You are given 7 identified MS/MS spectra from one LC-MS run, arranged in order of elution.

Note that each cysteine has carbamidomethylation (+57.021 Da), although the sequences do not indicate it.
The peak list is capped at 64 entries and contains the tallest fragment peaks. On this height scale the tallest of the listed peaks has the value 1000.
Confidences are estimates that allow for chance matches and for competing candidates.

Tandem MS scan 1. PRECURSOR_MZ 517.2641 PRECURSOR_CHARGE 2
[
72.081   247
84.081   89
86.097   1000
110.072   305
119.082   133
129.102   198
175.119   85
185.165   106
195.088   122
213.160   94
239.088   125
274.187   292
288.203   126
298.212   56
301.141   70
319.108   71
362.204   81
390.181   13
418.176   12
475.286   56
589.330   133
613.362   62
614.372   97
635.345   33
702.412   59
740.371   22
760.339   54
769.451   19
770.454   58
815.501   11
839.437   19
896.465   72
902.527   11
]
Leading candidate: HGVGFFDVR (0.99)
Assignments:
[
72.081   247 "immonium V"
84.081   89 "none"
86.097   1000 "none"
110.072   305 "immonium H"
119.082   133 "none"
129.102   198 "none"
175.119   85 "y(1)"
185.165   106 "none"
195.088   122 "b(2)"
213.160   94 "none"
239.088   125 "none"
274.187   292 "y(2)"
288.203   126 "none"
298.212   56 "none"
301.141   70 "none"
319.108   71 "none"
362.204   81 "none"
390.181   13 "none"
418.176   12 "none"
475.286   56 "none"
589.330   133 "none"
613.362   62 "none"
614.372   97 "none"
635.345   33 "none"
702.412   59 "none"
740.371   22 "y(6)"
760.339   54 "b(7)"
769.451   19 "none"
770.454   58 "none"
815.501   11 "none"
839.437   19 "y(7)"
896.465   72 "y(8)"
902.527   11 "none"
]
Likely also present: TCGVPLDIR/2 at m/z 515.77, with y(2) 288.203, b(3) 319.108, b(4) 418.176, y(5) 613.362, y(7) 769.451

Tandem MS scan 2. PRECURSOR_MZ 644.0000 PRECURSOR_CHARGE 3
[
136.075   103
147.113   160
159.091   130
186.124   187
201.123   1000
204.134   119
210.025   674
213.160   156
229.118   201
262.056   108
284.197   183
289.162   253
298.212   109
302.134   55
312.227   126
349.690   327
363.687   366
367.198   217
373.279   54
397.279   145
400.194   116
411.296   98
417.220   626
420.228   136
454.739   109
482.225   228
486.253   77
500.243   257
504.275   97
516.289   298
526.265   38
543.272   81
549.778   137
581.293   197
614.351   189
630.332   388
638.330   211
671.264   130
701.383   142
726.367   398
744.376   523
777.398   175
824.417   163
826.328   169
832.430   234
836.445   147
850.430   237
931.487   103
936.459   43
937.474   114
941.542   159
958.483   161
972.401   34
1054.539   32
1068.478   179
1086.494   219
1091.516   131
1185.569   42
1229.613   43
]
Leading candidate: FRDLGHICVMSPAGIEK (0.90)
Assignments:
[
136.075   103 "none"
147.113   160 "y(1)"
159.091   130 "none"
186.124   187 "none"
201.123   1000 "none"
204.134   119 "none"
210.025   674 "none"
213.160   156 "none"
229.118   201 "none"
262.056   108 "none"
284.197   183 "none"
289.162   253 "none"
298.212   109 "none"
302.134   55 "none"
312.227   126 "none"
349.690   327 "none"
363.687   366 "b(6)^2"
367.198   217 "none"
373.279   54 "none"
397.279   145 "none"
400.194   116 "none"
411.296   98 "none"
417.220   626 "none"
420.228   136 "b(7)^2"
454.739   109 "none"
482.225   228 "none"
486.253   77 "none"
500.243   257 "b(8)^2"
504.275   97 "none"
516.289   298 "none"
526.265   38 "none"
543.272   81 "none"
549.778   137 "b(9)^2"
581.293   197 "none"
614.351   189 "y(6)"
630.332   388 "none"
638.330   211 "none"
671.264   130 "none"
701.383   142 "y(7)"
726.367   398 "b(6)"
744.376   523 "none"
777.398   175 "none"
824.417   163 "none"
826.328   169 "none"
832.430   234 "y(8)"
836.445   147 "none"
850.430   237 "none"
931.487   103 "y(9)"
936.459   43 "none"
937.474   114 "none"
941.542   159 "none"
958.483   161 "none"
972.401   34 "none"
1054.539   32 "none"
1068.478   179 "none"
1086.494   219 "none"
1091.516   131 "y(10)"
1185.569   42 "none"
1229.613   43 "none"
]
Likely also present: HTETSDATFNQLVDYGK/3 at m/z 642.63, with y(2) 204.134, y(3) 367.198, y(4) 482.225, y(5) 581.293, b(6) 671.264

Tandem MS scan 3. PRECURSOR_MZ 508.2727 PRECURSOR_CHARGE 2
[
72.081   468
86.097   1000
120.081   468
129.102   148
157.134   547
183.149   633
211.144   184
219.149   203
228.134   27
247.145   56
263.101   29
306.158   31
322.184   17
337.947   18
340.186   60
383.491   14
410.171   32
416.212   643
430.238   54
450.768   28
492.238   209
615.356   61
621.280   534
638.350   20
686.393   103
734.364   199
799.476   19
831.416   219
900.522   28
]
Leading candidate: ALPIEWMR (0.99)
Assignments:
[
72.081   468 "none"
86.097   1000 "immonium L/I"
120.081   468 "none"
129.102   148 "none"
157.134   547 "a(2)"
183.149   633 "int LP-CO"
211.144   184 "int LP"
219.149   203 "none"
228.134   27 "none"
247.145   56 "none"
263.101   29 "none"
306.158   31 "y(2)"
322.184   17 "none"
337.947   18 "none"
340.186   60 "int PIE"
383.491   14 "none"
410.171   32 "none"
416.212   643 "y(6)^2"
430.238   54 "none"
450.768   28 "none"
492.238   209 "y(3)"
615.356   61 "none"
621.280   534 "y(4)"
638.350   20 "none"
686.393   103 "none"
734.364   199 "y(5)"
799.476   19 "none"
831.416   219 "y(6)"
900.522   28 "none"
]

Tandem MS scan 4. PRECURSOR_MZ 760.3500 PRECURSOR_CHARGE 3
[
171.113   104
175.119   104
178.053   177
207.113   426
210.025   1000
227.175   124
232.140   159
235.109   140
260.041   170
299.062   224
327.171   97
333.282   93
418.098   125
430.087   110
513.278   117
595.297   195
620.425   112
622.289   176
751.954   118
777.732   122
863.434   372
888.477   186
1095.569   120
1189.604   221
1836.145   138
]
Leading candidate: SFFSTDEEFPTQLQNFEGR (0.90)
Assignments:
[
171.113   104 "none"
175.119   104 "y(1)"
178.053   177 "none"
207.113   426 "a(2)"
210.025   1000 "none"
227.175   124 "none"
232.140   159 "y(2)"
235.109   140 "b(2)"
260.041   170 "none"
299.062   224 "none"
327.171   97 "none"
333.282   93 "none"
418.098   125 "none"
430.087   110 "none"
513.278   117 "none"
595.297   195 "y(10)^2"
620.425   112 "none"
622.289   176 "y(5)"
751.954   118 "none"
777.732   122 "none"
863.434   372 "y(7)"
888.477   186 "none"
1095.569   120 "none"
1189.604   221 "y(10)"
1836.145   138 "none"
]

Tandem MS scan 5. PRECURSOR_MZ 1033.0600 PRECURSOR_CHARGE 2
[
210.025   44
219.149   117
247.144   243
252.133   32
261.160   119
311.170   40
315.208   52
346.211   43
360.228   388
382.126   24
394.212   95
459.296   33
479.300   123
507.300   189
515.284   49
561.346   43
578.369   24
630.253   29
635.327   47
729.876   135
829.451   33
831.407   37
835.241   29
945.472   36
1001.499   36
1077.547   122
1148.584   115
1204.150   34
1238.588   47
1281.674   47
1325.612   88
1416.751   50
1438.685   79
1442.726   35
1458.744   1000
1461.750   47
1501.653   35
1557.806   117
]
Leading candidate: FVLFVPNVANSQIQFNAR as its M+1 isotope (0.90)
Assignments:
[
210.025   44 "none"
219.149   117 "a(2)"
247.144   243 "b(2)"
252.133   32 "none"
261.160   119 "int LF"
311.170   40 "int VPN"
315.208   52 "none"
346.211   43 "none"
360.228   388 "b(3)"
382.126   24 "none"
394.212   95 "none"
459.296   33 "int VLFV"
479.300   123 "a(4)"
507.300   189 "b(4)"
515.284   49 "none"
561.346   43 "none"
578.369   24 "none"
630.253   29 "none"
635.327   47 "y(5)"
729.876   135 "y(13)^2"
829.451   33 "none"
831.407   37 "none"
835.241   29 "none"
945.472   36 "none"
1001.499   36 "none"
1077.547   122 "y(9)"
1148.584   115 "y(10)"
1204.150   34 "none"
1238.588   47 "none"
1281.674   47 "none"
1325.612   88 "none"
1416.751   50 "none"
1438.685   79 "none"
1442.726   35 "none"
1458.744   1000 "y(13)"
1461.750   47 "none"
1501.653   35 "none"
1557.806   117 "y(14)"
]

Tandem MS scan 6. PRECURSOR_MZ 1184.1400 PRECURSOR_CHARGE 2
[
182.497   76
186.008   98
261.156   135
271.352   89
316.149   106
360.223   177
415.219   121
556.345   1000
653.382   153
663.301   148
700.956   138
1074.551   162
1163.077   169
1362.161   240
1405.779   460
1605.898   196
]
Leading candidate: ASFSGNVVTVFGASGFLGLPVVNK (0.90)
Assignments:
[
182.497   76 "none"
186.008   98 "none"
261.156   135 "y(2)"
271.352   89 "none"
316.149   106 "none"
360.223   177 "y(3)"
415.219   121 "none"
556.345   1000 "y(5)"
653.382   153 "none"
663.301   148 "b(7)"
700.956   138 "none"
1074.551   162 "none"
1163.077   169 "none"
1362.161   240 "none"
1405.779   460 "y(14)"
1605.898   196 "y(16)"
]

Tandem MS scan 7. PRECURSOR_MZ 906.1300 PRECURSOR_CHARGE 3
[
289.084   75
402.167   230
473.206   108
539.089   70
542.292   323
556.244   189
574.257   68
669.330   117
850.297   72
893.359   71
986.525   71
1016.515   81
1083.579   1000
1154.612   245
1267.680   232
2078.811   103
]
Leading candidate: [Acetyl]-MDLATIEGYAQTLLAPPNLVTSEAR (0.90)
Assignments:
[
289.084   75 "b(2)"
402.167   230 "b(3)"
473.206   108 "b(4)"
539.089   70 "none"
542.292   323 "y(10)^2"
556.244   189 "b(5)-H2O"
574.257   68 "b(5)"
669.330   117 "b(6)-H2O"
850.297   72 "none"
893.359   71 "none"
986.525   71 "y(9)"
1016.515   81 "none"
1083.579   1000 "y(10)"
1154.612   245 "y(11)"
1267.680   232 "y(12)"
2078.811   103 "none"
]

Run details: The biological material was derived from Caenorhabditis elegans. The study asks whether mild iron depletion, through frataxin silencing or the iron chelator bipyridine, protects C. elegans against hypoxia-, age- and proteotoxicity-induced neuromuscular decline, possibly by counteracting ferroptosis. Proteomics of worm lysates was used to examine the mechanism. About 4000 worms per sample lysed with a TissueLyser II, in-solution tryptic digestion, micro-SPE clean-up, LC-MS/MS on a Q Exactive. Experimental condition: material: whole worms; extract: tryptic digest of worm lysate. The sample was digested using trypsin. These spectra were measured on Q Exactive.